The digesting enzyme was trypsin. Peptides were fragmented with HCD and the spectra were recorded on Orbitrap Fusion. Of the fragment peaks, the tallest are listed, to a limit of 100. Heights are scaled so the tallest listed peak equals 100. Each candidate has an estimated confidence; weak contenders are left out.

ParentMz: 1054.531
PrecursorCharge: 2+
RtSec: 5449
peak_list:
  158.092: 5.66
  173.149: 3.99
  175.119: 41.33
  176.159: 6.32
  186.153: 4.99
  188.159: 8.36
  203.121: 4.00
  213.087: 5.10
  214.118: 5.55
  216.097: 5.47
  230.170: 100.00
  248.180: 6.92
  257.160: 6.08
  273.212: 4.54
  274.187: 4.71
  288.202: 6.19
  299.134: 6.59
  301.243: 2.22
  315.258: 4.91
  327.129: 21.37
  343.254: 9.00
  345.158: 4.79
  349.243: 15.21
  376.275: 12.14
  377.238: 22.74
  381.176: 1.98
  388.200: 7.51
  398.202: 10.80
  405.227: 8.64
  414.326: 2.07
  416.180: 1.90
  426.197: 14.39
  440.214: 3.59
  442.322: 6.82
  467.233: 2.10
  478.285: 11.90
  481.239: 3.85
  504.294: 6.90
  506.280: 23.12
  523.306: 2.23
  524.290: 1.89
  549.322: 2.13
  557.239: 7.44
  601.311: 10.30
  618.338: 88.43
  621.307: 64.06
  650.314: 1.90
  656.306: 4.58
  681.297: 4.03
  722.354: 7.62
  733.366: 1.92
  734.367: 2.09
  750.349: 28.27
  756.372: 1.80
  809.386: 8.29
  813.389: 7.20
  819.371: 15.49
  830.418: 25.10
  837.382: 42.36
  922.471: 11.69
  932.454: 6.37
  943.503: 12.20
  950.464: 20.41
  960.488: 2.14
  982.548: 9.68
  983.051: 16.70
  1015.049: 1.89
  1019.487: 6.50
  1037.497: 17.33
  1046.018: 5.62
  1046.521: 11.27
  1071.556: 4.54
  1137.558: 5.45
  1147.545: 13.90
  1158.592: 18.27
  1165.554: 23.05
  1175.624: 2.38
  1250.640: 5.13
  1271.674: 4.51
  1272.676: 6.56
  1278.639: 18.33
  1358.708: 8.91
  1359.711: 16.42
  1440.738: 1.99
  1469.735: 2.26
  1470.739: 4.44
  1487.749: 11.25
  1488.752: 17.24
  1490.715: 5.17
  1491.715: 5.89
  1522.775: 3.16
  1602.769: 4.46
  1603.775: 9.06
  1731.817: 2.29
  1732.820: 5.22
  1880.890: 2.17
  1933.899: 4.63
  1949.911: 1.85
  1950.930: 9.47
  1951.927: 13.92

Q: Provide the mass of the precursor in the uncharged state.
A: Computed: 2107.047 Da. Method: (m/z − 1.00728) × 2.

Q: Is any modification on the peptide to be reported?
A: Yes, as follows: a TMT 6/10/11-plex tag on the N-terminus.

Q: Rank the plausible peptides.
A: (tmt)-FEDESISQLPDNVMVR [secure]

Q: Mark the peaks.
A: [(175.119, "y1"), (274.187, "y2"), (405.227, "y3"), (504.294, "y4"), (618.338, "y5"), (733.366, "y6"), (830.418, "y7"), (943.503, "y8"), (1071.556, "y9"), (1158.592, "y10"), (1271.674, "y11"), (1358.708, "y12"), (1487.749, "y13"), (1602.769, "y14"), (1731.817, "y15"), (377.238, "b1"), (506.280, "b2"), (621.307, "b3"), (750.349, "b4"), (837.382, "b5"), (950.464, "b6"), (1037.497, "b7"), (1165.554, "b8"), (1278.639, "b9"), (1490.715, "b11"), (158.092, "y1-NH3"), (257.160, "y2-NH3"), (388.200, "y3-NH3"), (601.311, "y5-NH3"), (813.389, "y7-NH3"), (1469.735, "y13-H2O"), (819.371, "b5-H2O"), (932.454, "b6-H2O"), (1019.487, "b7-H2O"), (1147.545, "b8-H2O"), (349.243, "a1"), (478.285, "a2"), (722.354, "a4"), (809.386, "a5"), (922.471, "a6"), (1137.558, "a8"), (1250.640, "a9"), (1046.018, "prec-NH3++"), (213.087, "PD internal"), (214.118, "NV internal"), (216.097, "SQ internal"), (327.129, "PDN internal"), (345.158, "NVM internal"), (426.197, "PDNV internal"), (440.214, "LPDN internal"), (557.239, "PDNVM internal"), (656.306, "PDNVMV internal"), (230.170, "intact tag"), (1046.521, "prec-NH3++ isotope"), (1272.676, "y11 isotope"), (1488.752, "y13 isotope"), (1491.715, "b11 isotope")]

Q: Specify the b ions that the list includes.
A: b1, b2, b3, b4, b5, b6, b7, b8, b9 and b11.

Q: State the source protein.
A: UDP-glucuronosyltransferase (CG15661, Q4V5F2), residues 341 to 356; it is shared, with other genes numbering 1.

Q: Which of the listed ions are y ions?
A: y1, y2, y3, y4, y5, y6, y7, y8, y9, y10, y11, y12, y13, y14 and y15.

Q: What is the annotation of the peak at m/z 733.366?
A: m/z 733.366 = y6; the last 6 residues (DNVMVR), charge 1+.